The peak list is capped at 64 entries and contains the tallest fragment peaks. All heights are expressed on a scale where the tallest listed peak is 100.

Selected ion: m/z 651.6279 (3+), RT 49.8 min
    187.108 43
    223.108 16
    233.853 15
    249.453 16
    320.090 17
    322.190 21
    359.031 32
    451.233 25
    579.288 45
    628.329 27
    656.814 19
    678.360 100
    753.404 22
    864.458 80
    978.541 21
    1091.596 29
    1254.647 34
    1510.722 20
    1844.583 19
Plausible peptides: {"GDM(ox)ESYYNLK(cm)VQEFR": "75%", "anything else": "25%"}
Marked peaks:
    187.108 43 "?"
    223.108 16 "?"
    233.853 15 "?"
    249.453 16 "?"
    320.090 17 "b3+"
    322.190 21 "y2+"
    359.031 32 "?"
    451.233 25 "y3+"
    579.288 45 "y4+"
    628.329 27 "?"
    656.814 19 "?"
    678.360 100 "y5+"
    753.404 22 "?"
    864.458 80 "y6+"
    978.541 21 "?"
    1091.596 29 "y8+"
    1254.647 34 "y9+"
    1510.722 20 "?"
    1844.583 19 "?"

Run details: organism=Mytilus edulis. Digestion protease: trypsin. For these measurements the instrument was Orbitrap Fusion.